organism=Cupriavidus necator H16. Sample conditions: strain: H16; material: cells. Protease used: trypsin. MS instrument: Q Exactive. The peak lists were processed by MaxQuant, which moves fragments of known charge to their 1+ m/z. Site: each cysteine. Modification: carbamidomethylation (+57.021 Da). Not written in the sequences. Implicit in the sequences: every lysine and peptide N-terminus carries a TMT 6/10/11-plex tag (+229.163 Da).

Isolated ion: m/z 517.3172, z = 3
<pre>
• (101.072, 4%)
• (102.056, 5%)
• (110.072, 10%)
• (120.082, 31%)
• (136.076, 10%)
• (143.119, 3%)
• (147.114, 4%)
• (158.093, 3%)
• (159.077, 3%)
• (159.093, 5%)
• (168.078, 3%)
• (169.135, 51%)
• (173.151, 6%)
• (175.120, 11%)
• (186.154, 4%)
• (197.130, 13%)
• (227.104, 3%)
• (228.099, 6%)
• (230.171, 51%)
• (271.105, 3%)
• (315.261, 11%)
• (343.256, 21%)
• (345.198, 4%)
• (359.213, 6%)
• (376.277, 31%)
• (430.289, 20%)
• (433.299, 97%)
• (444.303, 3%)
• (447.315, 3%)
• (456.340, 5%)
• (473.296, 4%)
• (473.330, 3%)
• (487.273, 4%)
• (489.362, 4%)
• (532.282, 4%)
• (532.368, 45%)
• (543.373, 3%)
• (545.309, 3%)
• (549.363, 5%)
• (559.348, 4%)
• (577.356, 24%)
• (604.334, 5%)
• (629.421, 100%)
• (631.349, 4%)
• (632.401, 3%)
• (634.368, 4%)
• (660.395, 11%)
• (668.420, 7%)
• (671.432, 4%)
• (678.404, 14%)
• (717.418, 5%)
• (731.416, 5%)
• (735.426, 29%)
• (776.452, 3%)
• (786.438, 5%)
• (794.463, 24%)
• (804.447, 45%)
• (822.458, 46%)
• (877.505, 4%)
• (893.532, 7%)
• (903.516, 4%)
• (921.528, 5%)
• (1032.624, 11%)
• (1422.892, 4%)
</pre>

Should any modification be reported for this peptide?
No reportable modification.

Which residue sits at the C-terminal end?
Lysine, symbol K.

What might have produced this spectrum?
ISFTGSVPVGK (very strong)

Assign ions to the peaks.
y1 (376.28), y2 (433.30), y3 (532.37), y4 (629.42), b1 (343.26), b2 (430.29), b3 (577.36), b4 (678.40), b5 (735.43), b6 (822.46), b7 (921.53), b3-H2O (559.35), b4-H2O (660.40), b5-H2O (717.42), b6-H2O (804.45), b7-H2O (903.52), a1 (315.26), a3 (549.36), a6 (794.46), a7 (893.53), internal TG (159.08), internal VP-CO (169.14), internal VP (197.13), imm. F (120.08), tag ion (230.17)

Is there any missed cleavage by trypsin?
No missed cleavages.